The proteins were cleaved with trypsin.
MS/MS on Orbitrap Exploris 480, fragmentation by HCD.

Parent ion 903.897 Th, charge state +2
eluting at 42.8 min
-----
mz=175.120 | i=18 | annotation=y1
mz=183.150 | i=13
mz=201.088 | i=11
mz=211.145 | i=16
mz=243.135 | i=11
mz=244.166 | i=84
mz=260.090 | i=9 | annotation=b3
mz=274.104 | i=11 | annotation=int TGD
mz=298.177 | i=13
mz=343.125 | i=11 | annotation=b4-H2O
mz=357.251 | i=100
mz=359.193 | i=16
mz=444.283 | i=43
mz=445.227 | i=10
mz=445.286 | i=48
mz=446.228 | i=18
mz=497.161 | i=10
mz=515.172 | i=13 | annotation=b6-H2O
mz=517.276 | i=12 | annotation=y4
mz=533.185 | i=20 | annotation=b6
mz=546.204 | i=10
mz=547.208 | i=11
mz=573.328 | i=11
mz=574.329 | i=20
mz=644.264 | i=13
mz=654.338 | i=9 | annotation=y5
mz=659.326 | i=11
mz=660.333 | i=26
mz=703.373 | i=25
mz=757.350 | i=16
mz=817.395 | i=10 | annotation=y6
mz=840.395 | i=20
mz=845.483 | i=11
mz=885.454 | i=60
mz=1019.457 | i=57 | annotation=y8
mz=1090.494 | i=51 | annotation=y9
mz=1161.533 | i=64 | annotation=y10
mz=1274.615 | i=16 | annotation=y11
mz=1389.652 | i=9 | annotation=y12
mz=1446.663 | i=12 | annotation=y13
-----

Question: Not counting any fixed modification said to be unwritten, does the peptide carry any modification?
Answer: Yes, this peptide has deamidation on N10.

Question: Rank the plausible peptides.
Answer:
- DGSTGDIAAN[+0.9840]SYHNVER (confidence 90%)

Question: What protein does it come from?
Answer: Cytosolic beta-glucosidase (A0A8R2R4L7), residues 67 to 83.

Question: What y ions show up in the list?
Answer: y1, y4, y5, y6, y8, y9, y10, y11, y12 and y13.

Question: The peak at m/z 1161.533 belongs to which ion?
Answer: m/z 1161.533 is assigned as y10, that is, the last 10 residues (AANSYHNVER), charge 1+.

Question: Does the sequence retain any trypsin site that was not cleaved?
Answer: Zero.